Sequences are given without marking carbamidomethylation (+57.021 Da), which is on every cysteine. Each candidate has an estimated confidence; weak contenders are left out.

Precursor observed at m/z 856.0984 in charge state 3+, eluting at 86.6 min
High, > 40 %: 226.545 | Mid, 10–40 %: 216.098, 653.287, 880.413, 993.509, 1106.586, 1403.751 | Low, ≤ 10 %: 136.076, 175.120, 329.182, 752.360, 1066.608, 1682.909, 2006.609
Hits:
#1 SQIFSTAADNQPTVLIQVYEGER, 90%
Modifications: none
Molecular formula: C112H176N30O39
Calculated mass: 2565.2711 Da
Precursor mass error: +0.9 ppm
Intensity explained: 50%
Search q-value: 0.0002
Residues whose order the peaks leave open: S1-Q2, F4-Q11, P12-V14, Y19-E22
Identified fragments:
m/z 175.120: y1
m/z 653.287: y5
m/z 752.360: y6
m/z 880.413: y7
m/z 993.509: y8
m/z 1106.586: y9
m/z 1403.751: y12
m/z 216.098: b2
m/z 329.182: b3
m/z 136.076: imm. Y

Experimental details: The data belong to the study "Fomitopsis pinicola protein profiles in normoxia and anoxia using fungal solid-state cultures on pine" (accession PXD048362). The sample derives from Fomitopsis pinicola. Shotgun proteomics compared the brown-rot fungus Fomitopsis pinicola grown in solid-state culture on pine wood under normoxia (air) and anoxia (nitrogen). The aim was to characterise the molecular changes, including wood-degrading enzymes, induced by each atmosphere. Protease: trypsin. Instrument used: Orbitrap Exploris 480.